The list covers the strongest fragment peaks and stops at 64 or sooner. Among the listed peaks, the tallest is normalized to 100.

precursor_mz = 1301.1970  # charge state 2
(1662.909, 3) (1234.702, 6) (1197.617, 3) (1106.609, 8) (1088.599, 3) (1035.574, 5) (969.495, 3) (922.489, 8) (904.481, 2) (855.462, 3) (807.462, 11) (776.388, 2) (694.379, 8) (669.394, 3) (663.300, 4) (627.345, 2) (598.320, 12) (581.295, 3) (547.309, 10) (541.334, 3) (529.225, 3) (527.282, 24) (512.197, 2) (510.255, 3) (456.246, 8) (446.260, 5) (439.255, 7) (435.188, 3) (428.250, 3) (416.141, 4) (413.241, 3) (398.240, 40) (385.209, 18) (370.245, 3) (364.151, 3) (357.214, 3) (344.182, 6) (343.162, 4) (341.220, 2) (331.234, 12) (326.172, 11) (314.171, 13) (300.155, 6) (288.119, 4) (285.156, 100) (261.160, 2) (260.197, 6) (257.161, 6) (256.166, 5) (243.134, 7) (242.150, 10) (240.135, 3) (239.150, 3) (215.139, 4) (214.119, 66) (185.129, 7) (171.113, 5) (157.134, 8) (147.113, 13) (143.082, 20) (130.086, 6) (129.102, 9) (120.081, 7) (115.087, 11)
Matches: {"[+43.0058]-VAAIEALNDGELQKAIDLFTDAIK": "very high, 99%"}
Elemental formula: C115H189N29O39
Calculated monoisotopic mass: 2600.3697 Da
Mass error: +3.7 ppm
Cleavages seen: 17 of 23
Residues whose order the peaks leave open: L7-Q13
Peak identities:
a1	115.087
immonium F	120.081
y1-H2O	129.102
y1-NH3	130.086
b1	143.082
y1	147.113
internal-AI-CO	157.134
internal-AI	185.129
b2	214.119
internal-IE-CO	215.139
internal-LQ	242.150
internal-IE	243.134
internal-AAI	256.166
a3	257.161
y2	260.197
internal-LF	261.160
b3	285.156
internal-TDA	288.119
internal-GEL	300.155
internal-AIE	314.171
y3	331.234
internal-LND	343.162
internal-FTD	364.151
a4	370.245
internal-AAIE	385.209
b4	398.240
internal-AIDL	413.241
internal-NDGE	416.141
y4-H2O	428.250
internal-FTDA	435.188
y4	446.260
b5	527.282
y5	547.309
b6	598.320
y6	694.379
y7	807.462
y8-H2O	904.481
y8	922.489
y9	1035.574
y10-H2O	1088.599
y10	1106.609
y11	1234.702

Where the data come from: The sample derives from Homo sapiens. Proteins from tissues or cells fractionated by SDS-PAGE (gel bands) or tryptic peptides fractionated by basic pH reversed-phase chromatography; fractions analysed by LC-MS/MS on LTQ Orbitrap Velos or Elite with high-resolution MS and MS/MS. The sample: clinical group: histologically normal; time: fetal; material: ovary; extract: basic reversed-phase peptide fractionation; method: basic reversed-phase fractionation, LTQ Orbitrap Velos; fraction: 02. Digested with trypsin. Ions fragmented via HCD.